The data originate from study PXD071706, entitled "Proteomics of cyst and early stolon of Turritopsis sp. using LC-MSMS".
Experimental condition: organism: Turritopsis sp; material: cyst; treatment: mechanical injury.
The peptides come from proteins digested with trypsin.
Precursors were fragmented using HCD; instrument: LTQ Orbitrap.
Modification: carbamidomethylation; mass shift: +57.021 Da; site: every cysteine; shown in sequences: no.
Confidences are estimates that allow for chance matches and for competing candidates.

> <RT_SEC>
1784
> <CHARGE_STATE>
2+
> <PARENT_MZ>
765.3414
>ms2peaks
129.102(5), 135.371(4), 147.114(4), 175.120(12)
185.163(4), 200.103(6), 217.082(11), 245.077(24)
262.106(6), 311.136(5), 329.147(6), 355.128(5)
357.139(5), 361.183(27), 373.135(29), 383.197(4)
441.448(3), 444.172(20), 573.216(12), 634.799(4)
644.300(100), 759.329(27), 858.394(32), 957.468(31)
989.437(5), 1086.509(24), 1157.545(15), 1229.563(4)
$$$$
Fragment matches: 175.120 is y1, 200.103 is internal-QA, 217.082 is a2, 245.077 is b2, 311.136 is internal-EQA-H2O, 329.147 is internal-EQA, 355.128 is b3-H2O, 361.183 is y3, 373.135 is b3, 444.172 is b4, 573.216 is b5, 644.300 is y6, 759.329 is y7, 858.394 is y8, 957.468 is y9, 1086.509 is y10, 1157.545 is y11
Candidate: DEQAEVVDPADGER [confident, 99%]
Chemical formula: C61H96N18O28 | Matched intensity: 89% | Precursor neutral mass: 1528.668 Da | Order not fixed by the main ion series: D1-E2, P9-D11, G12-E13